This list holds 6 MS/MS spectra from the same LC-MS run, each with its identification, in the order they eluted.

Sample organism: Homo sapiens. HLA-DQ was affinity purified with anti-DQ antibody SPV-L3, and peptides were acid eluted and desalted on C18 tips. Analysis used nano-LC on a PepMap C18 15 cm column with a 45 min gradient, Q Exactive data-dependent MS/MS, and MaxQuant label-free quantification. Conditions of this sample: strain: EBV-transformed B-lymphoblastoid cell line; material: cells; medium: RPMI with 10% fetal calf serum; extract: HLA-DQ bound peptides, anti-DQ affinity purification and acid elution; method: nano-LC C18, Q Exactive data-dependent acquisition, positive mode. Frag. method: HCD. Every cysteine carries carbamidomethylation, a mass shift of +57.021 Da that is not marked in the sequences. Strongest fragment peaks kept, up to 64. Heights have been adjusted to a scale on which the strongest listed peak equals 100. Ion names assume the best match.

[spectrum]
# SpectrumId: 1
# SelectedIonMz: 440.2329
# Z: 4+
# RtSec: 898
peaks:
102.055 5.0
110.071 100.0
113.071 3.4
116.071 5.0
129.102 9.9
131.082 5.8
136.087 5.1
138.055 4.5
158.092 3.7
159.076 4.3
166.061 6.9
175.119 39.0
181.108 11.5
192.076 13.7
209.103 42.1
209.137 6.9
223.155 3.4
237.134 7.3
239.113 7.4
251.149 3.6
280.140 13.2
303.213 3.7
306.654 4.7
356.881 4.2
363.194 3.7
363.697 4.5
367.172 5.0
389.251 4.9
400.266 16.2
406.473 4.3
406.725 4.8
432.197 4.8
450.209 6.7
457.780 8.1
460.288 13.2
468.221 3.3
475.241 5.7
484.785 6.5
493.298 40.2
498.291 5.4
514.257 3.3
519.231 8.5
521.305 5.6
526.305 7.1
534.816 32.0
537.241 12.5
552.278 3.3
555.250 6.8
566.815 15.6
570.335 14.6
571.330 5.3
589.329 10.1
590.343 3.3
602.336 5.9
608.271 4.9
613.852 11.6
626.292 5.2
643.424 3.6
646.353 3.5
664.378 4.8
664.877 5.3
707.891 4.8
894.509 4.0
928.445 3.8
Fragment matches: 175.119 y1, 303.213 y2, 643.424 y5, 400.266 y6^2, 457.780 y7^2, 493.298 y8^2, 566.815 y9^2, 602.336 y10^2, 209.103 b2, 280.140 b3, 367.172 b4, 468.221 b5, 555.250 b6, 626.292 b7, 158.092 y1-NH3, 484.785 y8-NH3^2, 534.816 y9-CH4SO^2, 570.335 y10-CH4SO^2, 450.209 b5-H2O, 537.241 b6-H2O, 181.108 a2, 131.082 internal AS-CO, 159.076 internal AS, 110.071 imm(H)
Shortlist: {"AHASTSAM(ox)ADRINIKR": "99%"}

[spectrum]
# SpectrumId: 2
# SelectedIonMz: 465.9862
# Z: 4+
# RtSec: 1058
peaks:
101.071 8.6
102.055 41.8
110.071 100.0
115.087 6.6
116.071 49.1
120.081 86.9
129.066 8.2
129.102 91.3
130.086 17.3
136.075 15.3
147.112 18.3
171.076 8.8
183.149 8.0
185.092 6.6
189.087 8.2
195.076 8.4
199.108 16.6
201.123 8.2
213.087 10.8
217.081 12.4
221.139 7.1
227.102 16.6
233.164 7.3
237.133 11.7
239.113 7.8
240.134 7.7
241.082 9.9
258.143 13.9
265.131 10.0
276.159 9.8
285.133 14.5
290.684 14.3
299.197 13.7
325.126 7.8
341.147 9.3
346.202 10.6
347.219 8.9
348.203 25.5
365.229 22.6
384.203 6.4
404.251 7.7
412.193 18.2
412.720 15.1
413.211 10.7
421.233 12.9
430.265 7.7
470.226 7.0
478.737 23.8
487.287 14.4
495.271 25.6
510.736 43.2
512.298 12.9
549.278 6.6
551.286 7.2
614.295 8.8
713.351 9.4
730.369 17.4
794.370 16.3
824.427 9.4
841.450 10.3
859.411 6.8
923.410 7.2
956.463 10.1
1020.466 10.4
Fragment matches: 147.112 y1, 276.159 y2, 404.251 y3, 551.286 y4, 794.370 y6, 923.410 y7, 1020.466 y8, 510.736 y8^2, 365.229 b3, 512.298 b4, 841.450 b7, 421.233 b7^2, 129.102 y1-H2O, 130.086 y1-NH3, 258.143 y2-H2O, 487.287 y4-CH4SO, 730.369 y6-CH4SO, 859.411 y7-CH4SO, 956.463 y8-CH4SO, 478.737 y8-CH4SO^2, 347.219 b3-H2O, 348.203 b3-NH3, 495.271 b4-NH3, 824.427 b7-NH3, 412.720 b7-NH3^2, 185.092 internal DP-CO, 189.087 internal TD-CO, 199.108 internal PE-CO, 213.087 internal DP, 217.081 internal TD, 227.102 internal PE, 237.133 internal VH, 285.133 internal HF, 341.147 internal PEN, 384.203 internal VHF, 102.055 imm(E), 110.071 imm(H), 120.081 imm(F)
Shortlist: {"KVHFLTDPENEM(ox)KEK": "99%"}

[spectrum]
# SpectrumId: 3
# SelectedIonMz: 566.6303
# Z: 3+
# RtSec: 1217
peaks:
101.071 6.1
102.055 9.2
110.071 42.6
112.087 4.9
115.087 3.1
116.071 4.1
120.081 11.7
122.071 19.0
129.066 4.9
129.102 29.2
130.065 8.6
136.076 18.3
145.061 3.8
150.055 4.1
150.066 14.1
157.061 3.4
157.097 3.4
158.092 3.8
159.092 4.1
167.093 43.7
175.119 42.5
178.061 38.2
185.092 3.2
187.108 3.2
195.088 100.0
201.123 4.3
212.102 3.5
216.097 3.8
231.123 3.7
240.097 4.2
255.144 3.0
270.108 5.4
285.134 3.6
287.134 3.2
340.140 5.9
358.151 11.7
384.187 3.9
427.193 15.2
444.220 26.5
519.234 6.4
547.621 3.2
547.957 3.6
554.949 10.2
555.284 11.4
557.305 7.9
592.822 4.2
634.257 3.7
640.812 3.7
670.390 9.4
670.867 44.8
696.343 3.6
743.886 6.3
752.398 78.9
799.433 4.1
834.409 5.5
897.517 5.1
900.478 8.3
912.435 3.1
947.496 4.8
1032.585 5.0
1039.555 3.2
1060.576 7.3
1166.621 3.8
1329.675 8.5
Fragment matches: 175.119 y1, 444.220 y4, 557.305 y5, 670.390 y6, 799.433 y7, 900.478 y8, 592.822 y10^2, 670.867 y12^2, 752.398 y13^2, 547.621 y14^3, 195.088 b2, 358.151 b3, 158.092 y1-NH3, 427.193 y4-NH3, 1039.555 y9-NH3, 1166.621 y10-H2O, 743.886 y13-NH3^2, 340.140 b3-H2O, 167.093 a2, 129.102 internal GV-CO, 157.097 internal GV, 270.108 internal PGD, 101.071 imm(Q), 102.055 imm(E), 110.071 imm(H), 112.087 imm(R-NH3), 136.076 imm(Y), 547.957 y14^3 M+1
Shortlist: {"GHYGVQRTELLPGDR": "99%"}

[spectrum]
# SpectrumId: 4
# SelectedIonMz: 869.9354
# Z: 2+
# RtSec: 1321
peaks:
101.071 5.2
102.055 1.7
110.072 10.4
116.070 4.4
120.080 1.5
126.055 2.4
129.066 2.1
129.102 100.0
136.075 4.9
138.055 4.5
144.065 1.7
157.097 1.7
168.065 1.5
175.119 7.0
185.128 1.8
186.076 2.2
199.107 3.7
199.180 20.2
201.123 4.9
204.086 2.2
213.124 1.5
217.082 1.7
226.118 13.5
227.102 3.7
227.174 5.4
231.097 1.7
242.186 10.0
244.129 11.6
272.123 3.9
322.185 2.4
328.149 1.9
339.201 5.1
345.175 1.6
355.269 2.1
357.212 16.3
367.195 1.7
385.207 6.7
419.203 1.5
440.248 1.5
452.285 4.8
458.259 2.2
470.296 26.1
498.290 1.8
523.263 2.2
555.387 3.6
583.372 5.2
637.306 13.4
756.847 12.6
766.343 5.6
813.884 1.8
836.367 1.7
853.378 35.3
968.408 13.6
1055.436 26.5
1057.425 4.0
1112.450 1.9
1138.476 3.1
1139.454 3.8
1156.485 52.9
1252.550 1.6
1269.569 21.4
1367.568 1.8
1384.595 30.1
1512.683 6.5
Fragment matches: 175.119 y1, 322.185 y2, 523.263 y4, 637.306 y5, 766.343 y6, 853.378 y7, 968.408 y8, 1055.436 y9, 1156.485 y10, 1269.569 y11, 1384.595 y12, 1512.683 y13, 756.847 y13^2, 227.174 b2, 355.269 b3, 470.296 b4, 583.372 b5, 419.203 y3-NH3, 1138.476 y10-H2O, 1139.454 y10-NH3, 1252.550 y11-NH3, 1367.568 y12-NH3, 452.285 b4-H2O, 199.180 a2, 555.387 a5, 217.082 internal SE, 242.186 internal LK, 244.129 internal KD, 357.212 internal LKD, 458.259 internal KDIT, 102.055 imm(E), 120.080 imm(F)
Shortlist: {"ILKDITSDSENSNFR": "99%"}

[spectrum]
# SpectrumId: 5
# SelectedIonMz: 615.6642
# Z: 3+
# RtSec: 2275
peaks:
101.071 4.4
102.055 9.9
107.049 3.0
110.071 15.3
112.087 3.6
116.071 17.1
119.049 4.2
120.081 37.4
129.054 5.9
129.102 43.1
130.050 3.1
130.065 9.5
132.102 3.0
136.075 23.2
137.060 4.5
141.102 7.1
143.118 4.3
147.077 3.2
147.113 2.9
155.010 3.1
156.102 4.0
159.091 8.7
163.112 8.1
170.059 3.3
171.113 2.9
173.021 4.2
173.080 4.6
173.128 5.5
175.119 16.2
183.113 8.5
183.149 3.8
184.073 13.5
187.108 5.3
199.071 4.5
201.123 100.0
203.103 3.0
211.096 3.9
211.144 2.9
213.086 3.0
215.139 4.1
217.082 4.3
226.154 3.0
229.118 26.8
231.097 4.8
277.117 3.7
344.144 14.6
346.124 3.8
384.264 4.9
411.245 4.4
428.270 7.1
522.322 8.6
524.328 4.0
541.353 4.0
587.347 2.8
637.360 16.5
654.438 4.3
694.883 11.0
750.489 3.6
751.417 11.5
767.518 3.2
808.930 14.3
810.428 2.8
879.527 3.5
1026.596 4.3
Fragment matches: 175.119 y1, 428.270 y3, 541.353 y4, 654.438 y5, 767.518 y6, 384.264 y6^2, 522.322 y8^2, 637.360 y10^2, 694.883 y11^2, 751.417 y12^2, 808.930 y13^2, 229.118 b2, 344.144 b3, 411.245 y3-NH3, 524.328 y4-NH3, 750.489 y6-NH3, 879.527 y7-NH3, 1026.596 y8-NH3, 201.123 a2, 183.149 internal LP-CO, 199.071 internal DT-H2O, 203.103 internal TE-CO, 211.144 internal LP, 213.086 internal TE-H2O, 217.082 internal DT, 231.097 internal TE, 277.117 internal EF, 346.124 internal DTE, 102.055 imm(E), 112.087 imm(R-NH3), 120.081 imm(F)
Shortlist: {"DLDLDTEFEILLPRR": "99%"}

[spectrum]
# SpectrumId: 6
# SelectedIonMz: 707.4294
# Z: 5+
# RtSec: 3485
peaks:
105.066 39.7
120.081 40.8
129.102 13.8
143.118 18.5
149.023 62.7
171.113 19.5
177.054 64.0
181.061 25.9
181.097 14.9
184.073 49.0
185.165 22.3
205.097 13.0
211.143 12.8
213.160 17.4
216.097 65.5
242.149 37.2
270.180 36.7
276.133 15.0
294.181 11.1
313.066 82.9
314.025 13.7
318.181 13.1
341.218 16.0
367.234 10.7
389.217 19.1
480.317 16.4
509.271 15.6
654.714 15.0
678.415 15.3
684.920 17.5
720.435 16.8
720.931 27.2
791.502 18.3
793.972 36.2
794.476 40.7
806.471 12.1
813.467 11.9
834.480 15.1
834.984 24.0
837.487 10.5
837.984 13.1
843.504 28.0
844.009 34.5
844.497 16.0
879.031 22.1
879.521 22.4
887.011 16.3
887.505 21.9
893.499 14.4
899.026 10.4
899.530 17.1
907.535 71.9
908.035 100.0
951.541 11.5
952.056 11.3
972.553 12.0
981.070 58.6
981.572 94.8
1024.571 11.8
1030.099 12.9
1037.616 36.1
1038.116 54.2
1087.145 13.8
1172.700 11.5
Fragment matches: 684.920 y12^2, 720.435 y13^2, 793.972 y14^2, 843.504 y15^2, 879.031 y16^2, 907.535 y17^2, 981.070 y18^2, 1037.616 y19^2, 1087.145 y20^2, 216.097 b2, 893.499 b9, 129.102 y1-H2O, 899.026 y17-NH3^2, 972.553 y18-NH3^2, 509.271 b5-H2O, 1172.700 b12-H2O, 242.149 internal IAG, 270.180 internal IVG, 276.133 internal FGA, 318.181 internal LFG, 341.218 internal AGLV, 367.234 internal PIVG, 389.217 internal LFGA, 480.317 internal PIVGI, 120.081 imm(F), 720.931 y13^2 M+1, 794.476 y14^2 M+1, 844.009 y15^2 M+1, 899.530 y17-NH3^2 M+1, 908.035 y17^2 M+1, 981.572 y18^2 M+1, 1038.116 y19^2 M+1
Shortlist: {"SQPTIPIVGIIAGLVLFGAVFAGAVVAAVRWRRK": "90%"}